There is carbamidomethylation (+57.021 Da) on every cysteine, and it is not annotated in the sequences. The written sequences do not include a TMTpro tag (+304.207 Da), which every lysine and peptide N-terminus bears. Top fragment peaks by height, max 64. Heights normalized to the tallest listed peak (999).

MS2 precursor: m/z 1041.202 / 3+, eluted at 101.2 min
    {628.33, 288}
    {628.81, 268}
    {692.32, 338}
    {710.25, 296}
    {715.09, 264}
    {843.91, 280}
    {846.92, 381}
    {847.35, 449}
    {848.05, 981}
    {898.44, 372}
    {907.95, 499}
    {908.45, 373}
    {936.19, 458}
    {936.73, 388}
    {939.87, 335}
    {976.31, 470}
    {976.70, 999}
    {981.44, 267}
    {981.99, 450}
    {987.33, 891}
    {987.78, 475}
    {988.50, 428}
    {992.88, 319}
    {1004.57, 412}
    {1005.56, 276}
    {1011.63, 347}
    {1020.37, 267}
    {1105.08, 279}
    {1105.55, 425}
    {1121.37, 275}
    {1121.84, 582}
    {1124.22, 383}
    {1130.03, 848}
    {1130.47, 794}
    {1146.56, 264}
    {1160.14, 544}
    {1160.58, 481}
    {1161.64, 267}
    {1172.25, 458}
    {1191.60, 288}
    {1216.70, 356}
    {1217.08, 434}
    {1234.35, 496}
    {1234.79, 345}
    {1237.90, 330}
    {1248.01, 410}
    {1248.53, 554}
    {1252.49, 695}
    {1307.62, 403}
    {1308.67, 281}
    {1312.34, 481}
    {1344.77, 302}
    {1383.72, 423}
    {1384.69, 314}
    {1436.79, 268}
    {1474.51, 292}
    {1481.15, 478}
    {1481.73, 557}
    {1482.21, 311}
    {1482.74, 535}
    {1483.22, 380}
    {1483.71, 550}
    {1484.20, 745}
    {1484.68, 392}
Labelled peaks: 1160.58 [y11]; 1307.62 [y12]; 843.91 [b9^2]; 907.95 [b10^2]; 981.99 [b11^2]; 1160.14 [b15^2]; 1217.08 [b16^2]; 1252.49 [b17^2]; 1474.51 [b21^2]; 1191.60 [y18-NH3^2 or y18-H2O^2]; 1161.64 [y11 M+1]
Sequence: EGMTKEECLQFTANALALAMER
Match probability: 0.99
Formula: C121[13C]14H223N31[15N]4O42S3
Bonds covered: 7 of 21
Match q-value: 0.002
Source protein: Proteasome subunit beta type-6 (PSMB6, P28072)
Location: 179-200
Species: Homo sapiens
Observed mass: 3120.584 Da

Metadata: Species sampled: Homo sapiens. Experimental condition: material: cultured cells; mixed conditions: mesothelioma patient-derived cell lines 7T, 8T, 13T and healthy primary control cells. Protease: trypsin. Spectra from Orbitrap Fusion Lumos, fragmentation method CID. MS2 resolution: low (0.5 m/z tolerance).